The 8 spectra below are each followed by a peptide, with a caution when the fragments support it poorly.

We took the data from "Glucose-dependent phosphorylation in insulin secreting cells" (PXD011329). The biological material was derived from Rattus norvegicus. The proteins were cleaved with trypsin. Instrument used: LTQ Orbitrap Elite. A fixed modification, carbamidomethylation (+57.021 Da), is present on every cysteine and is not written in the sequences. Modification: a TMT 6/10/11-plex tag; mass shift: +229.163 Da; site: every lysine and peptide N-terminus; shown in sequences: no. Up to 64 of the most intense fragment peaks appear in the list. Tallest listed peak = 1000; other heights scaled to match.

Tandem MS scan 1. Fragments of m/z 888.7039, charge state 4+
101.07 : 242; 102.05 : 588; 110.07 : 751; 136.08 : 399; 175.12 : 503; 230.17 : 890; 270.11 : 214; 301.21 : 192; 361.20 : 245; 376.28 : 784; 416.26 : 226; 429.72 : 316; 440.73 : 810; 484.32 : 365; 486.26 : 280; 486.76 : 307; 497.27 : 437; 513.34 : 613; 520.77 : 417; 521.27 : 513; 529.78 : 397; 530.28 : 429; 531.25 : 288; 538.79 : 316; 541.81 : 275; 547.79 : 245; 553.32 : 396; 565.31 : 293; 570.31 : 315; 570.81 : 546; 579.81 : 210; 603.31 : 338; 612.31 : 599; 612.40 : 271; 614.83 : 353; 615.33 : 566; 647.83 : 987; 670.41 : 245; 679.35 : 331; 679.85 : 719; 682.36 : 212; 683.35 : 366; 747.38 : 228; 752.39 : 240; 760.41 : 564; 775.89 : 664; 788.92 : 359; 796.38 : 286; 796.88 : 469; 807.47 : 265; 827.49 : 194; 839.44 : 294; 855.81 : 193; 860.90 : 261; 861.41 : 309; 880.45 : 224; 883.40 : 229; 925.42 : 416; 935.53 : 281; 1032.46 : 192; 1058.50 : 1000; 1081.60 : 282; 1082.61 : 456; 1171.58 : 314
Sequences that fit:
* QQHEQLTEAAQGILTGPGDVS[Phospho]PSASQVHK [firm, 99%]
Precursor error: +1.2 ppm
Explained intensity: 47%
Protein: Microtubule-actin cross-linking factor 1 (Macf1, D3ZHV2)
Fragment annotation:
101.07  Imm-Q
102.05  Imm-E
110.07  Imm-H
230.17  cleaved tag
270.11  internal PGD
376.28  y1
440.73  b5²⁺
497.27  b6²⁺
513.34  y2
538.79  b7-H2O²⁺
541.81  y8²⁺
547.79  b7²⁺
603.31  b8-H2O²⁺
612.31  b8²⁺
612.40  y3
647.83  b9²⁺
683.35  b10²⁺
747.38  b11²⁺
752.39  b4
760.41  y13-H3PO4²⁺
775.89  b12²⁺
788.92  y14-H3PO4²⁺
827.49  y5
839.44  y15-H3PO4²⁺
880.45  b5
1082.61  y8

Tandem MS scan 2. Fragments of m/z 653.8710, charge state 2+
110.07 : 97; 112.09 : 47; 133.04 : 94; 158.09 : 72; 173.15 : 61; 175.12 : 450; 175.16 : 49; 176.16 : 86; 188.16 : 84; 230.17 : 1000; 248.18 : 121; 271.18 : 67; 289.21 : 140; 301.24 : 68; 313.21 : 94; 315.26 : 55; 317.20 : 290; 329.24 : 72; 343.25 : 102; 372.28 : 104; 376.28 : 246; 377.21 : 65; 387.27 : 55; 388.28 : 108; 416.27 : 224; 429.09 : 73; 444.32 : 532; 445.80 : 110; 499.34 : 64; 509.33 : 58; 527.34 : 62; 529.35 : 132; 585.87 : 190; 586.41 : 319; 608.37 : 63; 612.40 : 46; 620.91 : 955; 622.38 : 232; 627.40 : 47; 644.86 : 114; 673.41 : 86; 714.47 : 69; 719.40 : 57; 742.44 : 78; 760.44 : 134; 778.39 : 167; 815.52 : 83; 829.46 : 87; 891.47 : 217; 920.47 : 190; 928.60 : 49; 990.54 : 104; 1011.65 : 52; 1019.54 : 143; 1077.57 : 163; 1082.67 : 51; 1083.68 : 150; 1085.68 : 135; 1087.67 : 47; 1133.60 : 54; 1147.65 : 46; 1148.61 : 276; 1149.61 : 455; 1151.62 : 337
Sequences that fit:
* SVIGSSCVIR [firm, 99%]
Precursor error: -0.2 ppm
Explained intensity: 38%
Protein: Translation initiation factor eIF2B subunit gamma (Eif2b3, P70541)
Fragment annotation:
112.09  Imm-R-NH3
133.04  Imm-C(cam)
158.09  y1-NH3
175.12  y1
230.17  cleaved tag
271.18  y2-NH3
289.21  a1
317.20  b1
387.27  y3
388.28  a2
416.27  b2
529.35  b3
644.86  prec-H2O²⁺
673.41  b5
760.44  b6
778.39  y7
891.47  y8
920.47  b7
990.54  y9
1019.54  b8

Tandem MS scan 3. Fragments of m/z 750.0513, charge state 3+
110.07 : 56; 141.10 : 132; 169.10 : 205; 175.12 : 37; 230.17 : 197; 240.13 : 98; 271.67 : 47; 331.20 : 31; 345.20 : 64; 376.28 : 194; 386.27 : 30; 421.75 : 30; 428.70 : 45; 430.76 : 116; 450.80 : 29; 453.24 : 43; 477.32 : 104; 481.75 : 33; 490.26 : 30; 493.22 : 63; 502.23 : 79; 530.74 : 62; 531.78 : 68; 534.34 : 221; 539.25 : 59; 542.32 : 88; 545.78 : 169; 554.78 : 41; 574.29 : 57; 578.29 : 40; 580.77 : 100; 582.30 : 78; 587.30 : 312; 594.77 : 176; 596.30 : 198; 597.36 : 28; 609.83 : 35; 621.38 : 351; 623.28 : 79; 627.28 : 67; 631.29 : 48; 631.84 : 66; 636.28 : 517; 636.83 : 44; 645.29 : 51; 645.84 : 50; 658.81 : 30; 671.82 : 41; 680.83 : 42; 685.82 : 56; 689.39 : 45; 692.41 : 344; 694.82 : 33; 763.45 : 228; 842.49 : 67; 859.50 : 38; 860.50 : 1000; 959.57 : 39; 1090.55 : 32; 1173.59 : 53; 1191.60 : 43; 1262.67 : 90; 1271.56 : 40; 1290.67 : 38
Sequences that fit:
* RSS[Phospho]FSEGQTVPAASGTK [tentative, 55%]
* RS[Phospho]SFSEGQTVPAASGTK [tentative, 40%]
These differ only in where the modification sits.
Fragment annotation for the leading candidate:
141.10  internal PA-CO
169.10  internal PA
230.17  cleaved tag
240.13  internal PAA
271.67  b3-H3PO4²⁺
345.20  b4-H3PO4²⁺
376.28  y1
386.27  b1
421.75  y7-H2O²⁺
428.70  b5-H2O²⁺
430.76  y7²⁺
453.24  b6-H3PO4²⁺
477.32  y2
481.75  b7-H3PO4²⁺
493.22  b6-H2O²⁺
502.23  b6²⁺
530.74  b7²⁺
534.34  y3
542.32  b3-H3PO4
545.78  b8-H3PO4²⁺
594.77  b8²⁺
596.30  b9-H3PO4²⁺
621.38  y4
623.28  b3-NH3
636.28  b9-H2O²⁺
645.29  b9²⁺
645.84  b10-H3PO4²⁺
685.82  b10-H2O²⁺
689.39  b4-H3PO4
692.41  y5
694.82  b10²⁺
763.45  y6
842.49  y7-H2O
860.50  y7
959.57  y8
1090.55  b8-H3PO4
1191.60  b9-H3PO4
1271.56  b9-H2O
1290.67  b10-H3PO4

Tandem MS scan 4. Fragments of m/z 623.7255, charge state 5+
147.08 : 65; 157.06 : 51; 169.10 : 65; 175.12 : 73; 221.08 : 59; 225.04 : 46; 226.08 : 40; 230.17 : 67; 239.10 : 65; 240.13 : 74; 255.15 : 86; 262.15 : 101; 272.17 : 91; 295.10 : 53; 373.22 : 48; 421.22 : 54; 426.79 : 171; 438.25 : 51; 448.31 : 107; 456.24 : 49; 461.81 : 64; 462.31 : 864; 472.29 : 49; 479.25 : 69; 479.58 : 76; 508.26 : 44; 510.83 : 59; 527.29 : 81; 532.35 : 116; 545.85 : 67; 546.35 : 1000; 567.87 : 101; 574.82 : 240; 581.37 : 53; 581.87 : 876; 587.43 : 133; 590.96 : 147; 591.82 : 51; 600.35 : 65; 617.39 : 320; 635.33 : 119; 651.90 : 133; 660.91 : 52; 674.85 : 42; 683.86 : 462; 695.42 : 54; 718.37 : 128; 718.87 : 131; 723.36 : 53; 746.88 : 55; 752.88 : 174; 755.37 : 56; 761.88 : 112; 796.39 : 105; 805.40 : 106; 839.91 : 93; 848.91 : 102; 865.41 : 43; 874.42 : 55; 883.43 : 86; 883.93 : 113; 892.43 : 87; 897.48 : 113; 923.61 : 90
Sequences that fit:
* KPPAAPAAASSSSS[Phospho]PSERPAEQVTPR [good, 95%]
Precursor error: -0.0 ppm
Explained intensity: 70%
Protein: Centromere protein U (Cenpu, Q4V8G7)
Fragment annotation:
169.10  internal PA
175.12  y1
230.17  cleaved tag
240.13  internal PAA
255.15  y2-NH3
272.17  y2
373.22  y3
426.79  b4²⁺
456.24  y12³⁺
462.31  b5²⁺
472.29  y4
510.83  b6²⁺
527.29  y9²⁺
546.35  b7²⁺
581.87  b8²⁺
587.43  b1
591.82  y10²⁺
600.35  y5
617.39  b9²⁺
635.33  y11²⁺
651.90  b10-H2O²⁺
660.91  b10²⁺
674.85  y12-H2O²⁺
683.86  y12²⁺
695.42  b11-H2O²⁺
718.37  y13-H3PO4²⁺
718.87  y13-H3PO4²⁺ iso1
761.88  y14-H3PO4²⁺
805.40  y15-H3PO4²⁺
848.91  y16-H3PO4²⁺
892.43  y17-H3PO4²⁺
897.48  y8
923.61  b5

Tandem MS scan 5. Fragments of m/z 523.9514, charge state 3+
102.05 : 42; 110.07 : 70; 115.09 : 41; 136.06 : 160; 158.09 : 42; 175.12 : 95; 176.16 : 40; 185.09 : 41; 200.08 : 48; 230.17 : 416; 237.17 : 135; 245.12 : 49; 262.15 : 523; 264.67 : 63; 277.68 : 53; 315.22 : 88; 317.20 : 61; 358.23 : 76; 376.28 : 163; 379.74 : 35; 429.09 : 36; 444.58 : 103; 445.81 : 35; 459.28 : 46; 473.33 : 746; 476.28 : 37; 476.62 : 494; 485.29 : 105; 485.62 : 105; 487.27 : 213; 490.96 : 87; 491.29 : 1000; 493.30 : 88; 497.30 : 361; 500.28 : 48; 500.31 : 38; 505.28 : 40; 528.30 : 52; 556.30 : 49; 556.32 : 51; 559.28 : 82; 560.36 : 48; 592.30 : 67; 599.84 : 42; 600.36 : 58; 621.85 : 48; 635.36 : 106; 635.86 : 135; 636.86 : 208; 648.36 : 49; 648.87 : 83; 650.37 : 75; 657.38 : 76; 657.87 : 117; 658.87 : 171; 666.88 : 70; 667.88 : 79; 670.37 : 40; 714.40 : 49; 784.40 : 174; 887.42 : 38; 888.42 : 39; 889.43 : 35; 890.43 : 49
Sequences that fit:
* STS[Phospho]LNERPK [fair, 70%]
* ST[Phospho]SLNERPK [speculative, 30%]
These differ only in where the modification sits.
Protein: Tuberin (Tsc2, P49816)
Fragment annotation for the leading candidate:
102.05  Imm-E
230.17  cleaved tag
237.17  y2²⁺
315.22  y3²⁺
317.20  b1
376.28  y1
379.74  y4²⁺
473.33  y2
487.27  b3-H3PO4
491.29  prec-H3PO4³⁺
493.30  y6²⁺
500.28  b7-H3PO4²⁺
600.36  b4-H3PO4
714.40  b5-H3PO4

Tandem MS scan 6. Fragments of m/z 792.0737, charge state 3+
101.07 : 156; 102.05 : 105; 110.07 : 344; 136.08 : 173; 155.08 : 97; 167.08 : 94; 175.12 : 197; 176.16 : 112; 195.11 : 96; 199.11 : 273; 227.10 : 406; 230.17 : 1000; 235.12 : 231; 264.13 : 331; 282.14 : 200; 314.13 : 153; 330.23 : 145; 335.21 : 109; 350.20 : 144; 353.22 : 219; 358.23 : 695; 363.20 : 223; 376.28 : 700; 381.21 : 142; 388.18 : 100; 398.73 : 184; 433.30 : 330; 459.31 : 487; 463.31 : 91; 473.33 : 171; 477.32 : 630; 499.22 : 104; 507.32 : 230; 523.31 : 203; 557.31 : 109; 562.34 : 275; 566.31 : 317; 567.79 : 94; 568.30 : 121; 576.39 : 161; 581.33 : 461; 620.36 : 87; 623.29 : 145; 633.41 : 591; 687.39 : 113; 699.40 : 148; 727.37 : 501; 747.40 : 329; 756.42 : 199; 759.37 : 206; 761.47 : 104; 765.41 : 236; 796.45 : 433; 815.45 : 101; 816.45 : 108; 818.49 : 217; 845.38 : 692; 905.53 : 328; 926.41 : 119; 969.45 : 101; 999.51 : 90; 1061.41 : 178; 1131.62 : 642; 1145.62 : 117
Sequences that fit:
* QPGS[Phospho]PSPPSVPESGQGVTK [firm, 98%]
Precursor error: +0.4 ppm
Explained intensity: 61%
Protein: Zfp385a protein (Zfp385a, B2RYC6)
Fragment annotation:
101.07  Imm-Q
102.05  Imm-E
155.08  internal PG
195.11  internal PP
199.11  internal PE-CO
227.10  internal PE
230.17  cleaved tag
264.13  internal PSP-H2O
282.14  internal PSP
314.13  internal PES
330.23  a1
358.23  b1
376.28  y1
381.21  internal PPSV
459.31  y2-H2O
477.32  y2
499.22  internal PESGQ
557.31  y9-H2O²⁺
566.31  y9²⁺
576.39  y3
581.33  b4-H3PO4
633.41  y4
756.42  y13²⁺
761.47  y5
765.41  b6-H3PO4
818.49  y6
845.38  b6-H2O
905.53  y7
1131.62  y9
1145.62  b10-H3PO4

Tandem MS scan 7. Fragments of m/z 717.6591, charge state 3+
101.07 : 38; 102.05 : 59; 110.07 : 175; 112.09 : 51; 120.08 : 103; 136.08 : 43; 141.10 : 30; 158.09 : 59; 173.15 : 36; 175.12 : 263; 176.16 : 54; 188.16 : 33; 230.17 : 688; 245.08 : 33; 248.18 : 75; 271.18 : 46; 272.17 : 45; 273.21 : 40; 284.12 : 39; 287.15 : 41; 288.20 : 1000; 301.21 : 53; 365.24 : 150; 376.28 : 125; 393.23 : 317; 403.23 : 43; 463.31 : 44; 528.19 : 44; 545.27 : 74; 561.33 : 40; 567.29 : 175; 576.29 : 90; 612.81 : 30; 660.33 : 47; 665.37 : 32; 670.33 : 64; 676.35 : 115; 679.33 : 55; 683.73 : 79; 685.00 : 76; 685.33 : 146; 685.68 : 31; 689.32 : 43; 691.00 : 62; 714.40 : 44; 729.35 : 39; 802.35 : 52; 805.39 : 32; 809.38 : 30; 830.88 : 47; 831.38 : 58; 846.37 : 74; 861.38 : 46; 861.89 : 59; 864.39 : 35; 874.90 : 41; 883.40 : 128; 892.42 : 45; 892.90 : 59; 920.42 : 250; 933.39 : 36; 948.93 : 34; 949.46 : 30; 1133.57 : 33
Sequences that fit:
* YPADEDFRTS[Phospho]QEDLR [good, 85%]
* YPADEDFRT[Phospho]SQEDLR [speculative, 10%]
These differ only in where the modification sits.
Precursor error: +1.6 ppm
Explained intensity: 69%
Fragment annotation for the leading candidate:
101.07  Imm-Q
102.05  Imm-E
112.09  Imm-R-NH3
120.08  Imm-F
136.08  Imm-Y
158.09  y1-NH3
175.12  y1
230.17  cleaved tag
245.08  internal DE
271.18  y2-NH3
284.12  internal PAD
288.20  y2
365.24  a1
393.23  b1
403.23  y3
528.19  internal PADED
561.33  b3
567.29  y9-H3PO4²⁺
660.33  y5
676.35  b4
685.00  prec-H3PO4³⁺
685.33  prec-H3PO4³⁺ iso1
689.32  y11-H3PO4²⁺
729.35  y6-H3PO4
805.39  b5
830.88  y14-H3PO4²⁺
831.38  y14-H3PO4²⁺ iso1
883.40  b13-H3PO4²⁺
920.42  b6
1133.57  y9-H3PO4

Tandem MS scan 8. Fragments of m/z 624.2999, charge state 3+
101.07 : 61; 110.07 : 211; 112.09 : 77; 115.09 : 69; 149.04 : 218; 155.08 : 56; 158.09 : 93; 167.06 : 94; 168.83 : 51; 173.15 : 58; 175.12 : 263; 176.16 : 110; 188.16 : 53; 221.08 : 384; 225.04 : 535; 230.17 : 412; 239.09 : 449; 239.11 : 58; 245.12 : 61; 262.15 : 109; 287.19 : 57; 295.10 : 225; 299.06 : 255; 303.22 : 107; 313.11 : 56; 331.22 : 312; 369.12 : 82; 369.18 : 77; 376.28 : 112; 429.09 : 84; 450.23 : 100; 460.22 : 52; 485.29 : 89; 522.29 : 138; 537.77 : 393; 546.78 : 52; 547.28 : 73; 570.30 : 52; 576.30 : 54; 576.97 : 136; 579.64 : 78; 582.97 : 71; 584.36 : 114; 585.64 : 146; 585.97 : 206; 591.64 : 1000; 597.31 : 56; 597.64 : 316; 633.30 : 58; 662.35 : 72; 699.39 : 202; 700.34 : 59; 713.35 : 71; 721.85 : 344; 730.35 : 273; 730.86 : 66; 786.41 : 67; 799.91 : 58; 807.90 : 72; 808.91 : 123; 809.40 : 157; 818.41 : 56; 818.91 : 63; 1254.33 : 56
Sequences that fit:
* TPGVDSTRPNS[Phospho]TSSR [good, 95%]
Precursor error: -0.3 ppm
Explained intensity: 46%
Protein: Activator of transcription and developmental regulator AUTS2 (Auts2, A0A8I5Y6H6)
Fragment annotation:
112.09  Imm-R-NH3
158.09  y1-NH3
175.12  y1
230.17  cleaved tag
245.12  y2-NH3
262.15  y2
303.22  a1
331.22  b1
369.18  internal PGVD
450.23  y4
485.29  b3
522.29  b8²⁺
537.77  y10-H3PO4²⁺
584.36  b4
591.64  prec-H3PO4³⁺
633.30  y6-H3PO4
662.35  b11-H3PO4²⁺
699.39  b5
721.85  y14-H3PO4²⁺
730.35  y7-H3PO4
786.41  b6
799.91  b14-H3PO4²⁺